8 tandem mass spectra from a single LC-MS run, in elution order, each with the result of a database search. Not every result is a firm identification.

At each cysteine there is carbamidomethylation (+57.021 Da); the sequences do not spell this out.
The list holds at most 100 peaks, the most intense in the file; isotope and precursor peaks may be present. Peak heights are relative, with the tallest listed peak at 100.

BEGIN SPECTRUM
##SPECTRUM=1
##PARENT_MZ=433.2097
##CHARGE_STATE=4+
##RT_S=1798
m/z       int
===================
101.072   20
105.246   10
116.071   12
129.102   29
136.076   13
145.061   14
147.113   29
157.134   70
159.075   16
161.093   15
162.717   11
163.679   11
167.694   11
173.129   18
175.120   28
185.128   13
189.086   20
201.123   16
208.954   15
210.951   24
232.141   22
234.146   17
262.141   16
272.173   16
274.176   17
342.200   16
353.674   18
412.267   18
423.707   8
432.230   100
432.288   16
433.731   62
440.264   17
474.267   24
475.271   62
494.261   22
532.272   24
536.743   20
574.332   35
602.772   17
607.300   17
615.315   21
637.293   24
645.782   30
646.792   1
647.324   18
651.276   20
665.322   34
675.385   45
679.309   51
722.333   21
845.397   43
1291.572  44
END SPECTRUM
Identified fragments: none
Proposed peptide: no confident match

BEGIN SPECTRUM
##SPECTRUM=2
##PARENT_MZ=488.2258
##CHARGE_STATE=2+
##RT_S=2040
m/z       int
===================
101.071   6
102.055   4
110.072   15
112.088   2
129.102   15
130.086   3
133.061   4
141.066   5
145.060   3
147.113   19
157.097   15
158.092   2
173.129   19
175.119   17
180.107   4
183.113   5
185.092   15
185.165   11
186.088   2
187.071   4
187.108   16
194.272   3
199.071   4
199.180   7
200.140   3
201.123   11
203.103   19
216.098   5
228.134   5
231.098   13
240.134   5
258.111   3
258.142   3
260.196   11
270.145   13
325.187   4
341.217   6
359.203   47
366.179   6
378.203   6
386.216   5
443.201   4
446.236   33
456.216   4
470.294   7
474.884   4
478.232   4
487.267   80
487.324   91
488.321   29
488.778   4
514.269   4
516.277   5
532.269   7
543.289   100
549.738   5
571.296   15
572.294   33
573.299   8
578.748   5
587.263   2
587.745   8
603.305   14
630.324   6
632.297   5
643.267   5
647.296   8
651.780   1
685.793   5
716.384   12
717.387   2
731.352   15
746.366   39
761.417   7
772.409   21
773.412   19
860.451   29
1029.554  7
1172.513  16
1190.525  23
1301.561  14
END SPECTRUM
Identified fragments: none
Proposed peptide: none found

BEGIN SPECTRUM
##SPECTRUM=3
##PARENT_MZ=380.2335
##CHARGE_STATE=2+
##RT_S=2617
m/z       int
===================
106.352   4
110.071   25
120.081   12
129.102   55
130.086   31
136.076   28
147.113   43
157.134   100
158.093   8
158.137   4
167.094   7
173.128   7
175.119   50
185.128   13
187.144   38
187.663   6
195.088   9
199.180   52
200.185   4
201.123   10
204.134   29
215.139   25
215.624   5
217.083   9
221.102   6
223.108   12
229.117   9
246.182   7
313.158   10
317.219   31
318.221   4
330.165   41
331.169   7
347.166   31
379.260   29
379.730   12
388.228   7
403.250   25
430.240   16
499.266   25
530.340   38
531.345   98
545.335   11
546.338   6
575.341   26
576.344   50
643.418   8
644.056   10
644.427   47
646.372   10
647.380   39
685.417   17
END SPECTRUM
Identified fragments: y1 = 147.11 | y2 = 204.13 | y3 = 317.22 | y5 = 545.34 | y6 = 646.37 | b2 = 215.14 | b3 = 330.17 | y1-H2O = 129.10 | y1-NH3 = 130.09 | a2 = 187.14 | y3 13C = 318.22 | b3 13C = 331.17 | y5 13C = 546.34
Proposed peptide: ITDIIGK
Estimated probability: 90%
Backbone bonds with an ion: 6 of 6
Order not fixed by the main ion series: none

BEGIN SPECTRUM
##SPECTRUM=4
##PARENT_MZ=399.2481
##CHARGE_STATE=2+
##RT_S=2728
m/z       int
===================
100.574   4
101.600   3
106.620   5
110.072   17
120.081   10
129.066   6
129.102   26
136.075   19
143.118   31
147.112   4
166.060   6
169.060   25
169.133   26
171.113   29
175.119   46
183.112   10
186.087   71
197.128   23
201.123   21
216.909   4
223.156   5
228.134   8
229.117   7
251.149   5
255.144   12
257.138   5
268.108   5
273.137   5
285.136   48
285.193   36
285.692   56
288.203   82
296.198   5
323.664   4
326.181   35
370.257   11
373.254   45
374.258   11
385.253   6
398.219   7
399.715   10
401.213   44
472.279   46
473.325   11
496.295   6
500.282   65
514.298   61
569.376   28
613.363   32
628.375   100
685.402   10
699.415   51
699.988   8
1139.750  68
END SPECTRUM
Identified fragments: none
Proposed peptide: no peptide assigned

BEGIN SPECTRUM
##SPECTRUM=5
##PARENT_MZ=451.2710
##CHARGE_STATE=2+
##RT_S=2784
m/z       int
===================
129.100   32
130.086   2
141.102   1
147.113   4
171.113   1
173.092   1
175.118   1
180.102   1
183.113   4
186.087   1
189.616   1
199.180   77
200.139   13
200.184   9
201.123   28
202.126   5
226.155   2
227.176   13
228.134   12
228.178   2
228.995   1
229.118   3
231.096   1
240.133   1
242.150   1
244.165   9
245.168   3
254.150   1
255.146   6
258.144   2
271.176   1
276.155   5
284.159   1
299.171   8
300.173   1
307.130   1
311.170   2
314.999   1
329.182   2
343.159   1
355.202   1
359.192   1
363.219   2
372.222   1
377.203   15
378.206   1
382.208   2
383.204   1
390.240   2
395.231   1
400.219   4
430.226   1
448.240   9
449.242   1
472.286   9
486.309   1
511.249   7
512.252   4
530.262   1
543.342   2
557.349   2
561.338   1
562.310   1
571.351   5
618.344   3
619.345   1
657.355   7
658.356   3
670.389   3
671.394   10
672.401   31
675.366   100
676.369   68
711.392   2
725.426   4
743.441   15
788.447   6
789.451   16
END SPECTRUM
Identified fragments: y1 = 147.11 | y2 = 276.16 | y3 = 377.20 | y4 = 448.24 | y6 = 618.34 | y7 = 675.37 | y8 = 788.45 | b2 = 227.18 | y1-NH3 = 130.09 | y2-H2O = 258.14 | y3-H2O = 359.19 | y4-H2O = 430.23 | y7-H2O = 657.36 | y7-H2O 2+ = 329.18 | a2 = 199.18 | internal-IG = 171.11 | internal-AT = 173.09 | internal-IGG = 228.13 | internal-TE = 231.10 | internal-GLA = 242.15 | internal-GGLA = 299.17 | a2 13C = 200.18 | b2 13C = 228.18 | internal-GGLA 13C = 300.17 | y3 13C = 378.21 | y4 13C = 449.24 | y6 13C = 619.35 | y7-H2O 13C = 658.36 | y7 13C = 676.37
Proposed peptide: LIGGLATEK
Estimated probability: 99%
Backbone bonds with an ion: 7 of 8
Protein match: Male fertility factor kl5 (kl-5, Q5LJN5)
Order not fixed by the main ion series: G4-L5

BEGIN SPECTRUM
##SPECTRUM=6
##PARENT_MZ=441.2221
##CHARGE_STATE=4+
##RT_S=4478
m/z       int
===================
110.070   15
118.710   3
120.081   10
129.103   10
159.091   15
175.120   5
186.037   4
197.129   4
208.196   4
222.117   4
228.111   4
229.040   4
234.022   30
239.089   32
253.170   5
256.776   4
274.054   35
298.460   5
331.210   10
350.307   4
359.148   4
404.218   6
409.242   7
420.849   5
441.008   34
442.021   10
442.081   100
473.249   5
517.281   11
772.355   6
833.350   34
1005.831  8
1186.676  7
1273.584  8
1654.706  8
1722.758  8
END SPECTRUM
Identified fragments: y1 = 175.12 | y3 = 331.21 | y4 = 517.28 | b8 = 833.35 | immonium H = 110.07 | immonium W = 159.09
Proposed peptide: HDSHGLEGIAIDWVGR
Estimated probability: 70%
Alternative assignments: none of these, probability 30%

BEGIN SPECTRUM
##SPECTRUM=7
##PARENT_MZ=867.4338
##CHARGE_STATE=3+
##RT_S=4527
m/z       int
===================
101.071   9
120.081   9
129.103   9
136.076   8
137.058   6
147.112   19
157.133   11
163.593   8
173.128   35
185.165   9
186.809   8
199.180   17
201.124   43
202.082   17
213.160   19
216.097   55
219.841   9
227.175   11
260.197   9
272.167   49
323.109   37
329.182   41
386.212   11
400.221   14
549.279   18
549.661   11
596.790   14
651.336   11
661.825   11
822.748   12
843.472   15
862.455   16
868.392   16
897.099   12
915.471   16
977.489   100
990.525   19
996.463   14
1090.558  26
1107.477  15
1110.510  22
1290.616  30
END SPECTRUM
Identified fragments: none
Proposed peptide: unidentified

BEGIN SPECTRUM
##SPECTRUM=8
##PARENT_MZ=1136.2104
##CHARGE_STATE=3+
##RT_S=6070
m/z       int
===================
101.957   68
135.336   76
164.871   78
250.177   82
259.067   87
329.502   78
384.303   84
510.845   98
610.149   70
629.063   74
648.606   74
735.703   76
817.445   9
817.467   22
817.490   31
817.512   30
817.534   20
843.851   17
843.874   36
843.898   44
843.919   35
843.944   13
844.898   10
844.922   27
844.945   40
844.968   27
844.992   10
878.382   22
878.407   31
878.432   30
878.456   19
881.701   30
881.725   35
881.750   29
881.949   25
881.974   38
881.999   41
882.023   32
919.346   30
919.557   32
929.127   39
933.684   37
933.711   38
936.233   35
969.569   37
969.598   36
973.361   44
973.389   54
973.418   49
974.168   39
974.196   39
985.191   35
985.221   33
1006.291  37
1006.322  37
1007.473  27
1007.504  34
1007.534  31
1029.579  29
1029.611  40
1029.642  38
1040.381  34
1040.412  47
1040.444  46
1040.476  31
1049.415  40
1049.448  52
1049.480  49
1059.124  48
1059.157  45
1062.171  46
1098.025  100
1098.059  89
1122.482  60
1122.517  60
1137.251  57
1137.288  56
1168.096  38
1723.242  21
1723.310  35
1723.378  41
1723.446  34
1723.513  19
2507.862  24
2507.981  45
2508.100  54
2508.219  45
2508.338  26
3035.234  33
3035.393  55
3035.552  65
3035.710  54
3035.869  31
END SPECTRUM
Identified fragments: none
Proposed peptide: not identified

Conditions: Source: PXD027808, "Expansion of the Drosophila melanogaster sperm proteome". Sample organism: Drosophila melanogaster. Experimental condition: strain: w1118; material: sperm from seminal vesicles; time: 7 days old; medium: cornmeal medium. Digestion: trypsin. Data acquired on Q Exactive.